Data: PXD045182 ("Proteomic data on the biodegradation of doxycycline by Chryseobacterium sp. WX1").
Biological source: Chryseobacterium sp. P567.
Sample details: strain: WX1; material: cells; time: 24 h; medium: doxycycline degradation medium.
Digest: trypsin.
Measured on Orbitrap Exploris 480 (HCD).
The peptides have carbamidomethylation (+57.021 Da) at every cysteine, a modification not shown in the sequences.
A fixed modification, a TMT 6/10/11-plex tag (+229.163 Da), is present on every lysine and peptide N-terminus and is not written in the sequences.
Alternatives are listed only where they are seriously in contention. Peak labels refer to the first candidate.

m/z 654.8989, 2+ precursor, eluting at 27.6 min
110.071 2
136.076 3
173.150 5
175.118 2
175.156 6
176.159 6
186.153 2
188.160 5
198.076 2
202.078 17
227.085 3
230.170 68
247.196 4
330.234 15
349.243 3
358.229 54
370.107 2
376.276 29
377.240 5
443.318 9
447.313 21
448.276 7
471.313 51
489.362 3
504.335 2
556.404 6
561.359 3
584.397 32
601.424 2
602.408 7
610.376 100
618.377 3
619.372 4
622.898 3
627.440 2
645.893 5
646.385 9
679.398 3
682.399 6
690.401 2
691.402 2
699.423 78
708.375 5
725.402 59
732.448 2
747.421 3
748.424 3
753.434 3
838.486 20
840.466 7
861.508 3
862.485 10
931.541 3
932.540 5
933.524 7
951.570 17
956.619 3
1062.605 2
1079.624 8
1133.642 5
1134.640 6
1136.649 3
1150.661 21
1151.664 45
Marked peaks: y1 at 376.276, y2 at 447.313, y3 at 610.376, y4 at 725.402, y5 at 838.486, y6 at 951.570, b1 at 358.229, b2 at 471.313, b3 at 584.397, b4 at 699.423, b5 at 862.485, b6 at 933.524, y4-17 at 708.375, b4-17 at 682.399, a1 at 330.234, a2 at 443.318, a3 at 556.404, parent-18^2 at 645.893, parent-17^2 at 646.385, Imm-Y at 136.076, intact tag at 230.170
Ranking:
  QLIN(deam)YAK | near certain, 99%
Formula: C55[13C]8H103N11[15N]2O16
Monoisotopic mass: 1307.7855 Da
Precursor mass error: -1.7 ppm